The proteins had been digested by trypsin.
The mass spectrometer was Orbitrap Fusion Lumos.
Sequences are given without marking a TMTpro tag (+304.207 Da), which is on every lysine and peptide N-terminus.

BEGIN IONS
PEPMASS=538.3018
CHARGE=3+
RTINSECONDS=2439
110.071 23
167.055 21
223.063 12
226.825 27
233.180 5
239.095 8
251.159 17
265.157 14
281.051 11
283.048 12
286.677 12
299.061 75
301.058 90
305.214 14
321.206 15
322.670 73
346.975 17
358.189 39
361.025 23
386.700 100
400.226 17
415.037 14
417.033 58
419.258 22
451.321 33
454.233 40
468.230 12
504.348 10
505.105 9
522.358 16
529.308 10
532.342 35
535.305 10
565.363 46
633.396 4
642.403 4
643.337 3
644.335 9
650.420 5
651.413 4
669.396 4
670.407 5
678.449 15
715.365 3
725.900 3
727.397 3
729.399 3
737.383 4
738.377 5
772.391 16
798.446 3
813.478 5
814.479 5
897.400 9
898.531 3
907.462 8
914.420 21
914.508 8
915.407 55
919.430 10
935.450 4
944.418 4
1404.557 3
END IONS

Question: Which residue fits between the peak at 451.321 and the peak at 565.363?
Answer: The interval measures 114.042 and matches asparagine (N), residue mass 114.043.

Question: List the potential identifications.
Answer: SHDAGYINK
Confidence in the match: 0.99

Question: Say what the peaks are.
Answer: 451.321 (y1); 565.363 (y2); 678.449 (y3); 898.531 (y5); 529.308 (b2); 265.157 (b2^2); 644.335 (b3); 322.670 (b3^2); 715.365 (b4); 358.189 (b4^2); 772.391 (b5); 386.700 (b5^2); 935.450 (b6); 468.230 (b6^2); 907.462 (a6); 110.071 (imm. H); 305.214 (cleaved tag)

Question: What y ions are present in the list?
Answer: y1, y2, y3 and y5.

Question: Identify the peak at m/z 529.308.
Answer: The ion observed at m/z 529.308 is b2. It represents the first 2 residues (SH), charge 1+.

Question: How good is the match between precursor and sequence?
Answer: The mass error is -1.9 ppm, as the calculated m/z is 538.3028.